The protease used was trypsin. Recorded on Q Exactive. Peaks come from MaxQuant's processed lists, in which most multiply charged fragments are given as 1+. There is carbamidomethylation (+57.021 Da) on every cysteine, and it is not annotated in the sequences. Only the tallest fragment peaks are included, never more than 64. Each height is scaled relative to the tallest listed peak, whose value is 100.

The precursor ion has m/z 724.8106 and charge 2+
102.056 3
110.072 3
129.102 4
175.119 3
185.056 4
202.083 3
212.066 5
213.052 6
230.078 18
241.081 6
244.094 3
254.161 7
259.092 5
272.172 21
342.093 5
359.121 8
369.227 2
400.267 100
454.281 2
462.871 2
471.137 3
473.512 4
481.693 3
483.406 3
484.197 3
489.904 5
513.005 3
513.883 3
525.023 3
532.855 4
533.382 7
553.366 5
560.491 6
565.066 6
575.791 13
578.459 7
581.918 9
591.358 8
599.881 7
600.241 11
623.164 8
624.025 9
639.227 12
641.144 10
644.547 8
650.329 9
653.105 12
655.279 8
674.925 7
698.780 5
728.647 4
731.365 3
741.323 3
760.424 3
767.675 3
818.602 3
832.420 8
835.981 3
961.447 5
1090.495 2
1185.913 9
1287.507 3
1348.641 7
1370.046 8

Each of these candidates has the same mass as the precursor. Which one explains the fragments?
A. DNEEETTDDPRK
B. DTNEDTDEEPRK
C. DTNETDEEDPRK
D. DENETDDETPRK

A (DNEEETTDDPRK). How many b and y ions match? 7 for A, 1 for B, 1 for C and 4 for D.

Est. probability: 0.99
Fragment assignments: 102.056: imm(E), 129.102: y1-H2O, 202.083: a2, 212.066: b2-H2O, 213.052: b2-NH3, 230.078: b2, 342.093: b3-NH3, 359.121: b3, 400.267: y3, 471.137: b4-NH3, 731.365: y6, 832.420: y7, 961.447: y8, 1090.495: y9